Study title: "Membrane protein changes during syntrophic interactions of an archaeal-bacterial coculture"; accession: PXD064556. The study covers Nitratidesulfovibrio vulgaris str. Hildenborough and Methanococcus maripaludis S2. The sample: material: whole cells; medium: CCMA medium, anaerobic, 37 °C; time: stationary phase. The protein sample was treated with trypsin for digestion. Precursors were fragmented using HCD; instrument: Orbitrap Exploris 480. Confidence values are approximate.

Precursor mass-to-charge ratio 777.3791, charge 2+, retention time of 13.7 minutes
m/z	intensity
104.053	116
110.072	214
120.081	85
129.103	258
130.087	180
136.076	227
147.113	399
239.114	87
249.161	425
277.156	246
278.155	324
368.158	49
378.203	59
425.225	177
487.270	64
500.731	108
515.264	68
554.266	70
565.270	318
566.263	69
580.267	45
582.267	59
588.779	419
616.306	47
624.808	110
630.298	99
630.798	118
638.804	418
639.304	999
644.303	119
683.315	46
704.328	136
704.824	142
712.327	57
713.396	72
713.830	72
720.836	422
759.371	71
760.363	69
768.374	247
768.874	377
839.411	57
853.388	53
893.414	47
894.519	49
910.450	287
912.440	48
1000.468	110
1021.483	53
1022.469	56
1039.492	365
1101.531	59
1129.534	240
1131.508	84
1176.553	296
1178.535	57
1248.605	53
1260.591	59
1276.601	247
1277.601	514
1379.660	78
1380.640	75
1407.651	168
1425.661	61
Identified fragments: immonium M 104.05, immonium H 110.07, immonium F 120.08, y1-H2O 129.10, y1-NH3 130.09, immonium Y 136.08, y1 147.11, int. TH 239.11, a2 249.16, b2 277.16, y2 278.16, int. THE 368.16, b3 378.20, y3 425.23, a4 487.27, b4 515.26, y4 554.27, b9 2+ 565.27, y9-NH3 2+ 580.27, y9 2+ 588.78, b10 2+ 638.80, y10 2+ 639.30, b5 644.30, y5 683.32, b11 2+ 704.33, b11 2+ M+1 704.82, y11-NH3 2+ 712.33, y11 2+ 720.84, precursor-H2O 2+ 768.37, precursor-H2O 2+ M+1 768.87, y6 839.41, y7 910.45, y8-H2O 1021.48, y8-NH3 1022.47, y8 1039.49, a9 1101.53, b9 1129.53, y9 1176.55, a10 1248.61, b10 1276.60, y10 1277.60, b11 1407.65
Interpretation: IYTHEAREEFMK (very high, 99%)
Modified residues: none
Precursor mass error: +5.9 ppm
Bonds covered: 11 of 11
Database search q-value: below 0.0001
Species: Nitratidesulfovibrio vulgaris
Observed mass: 1552.744 Da
Residues the ladder does not order: none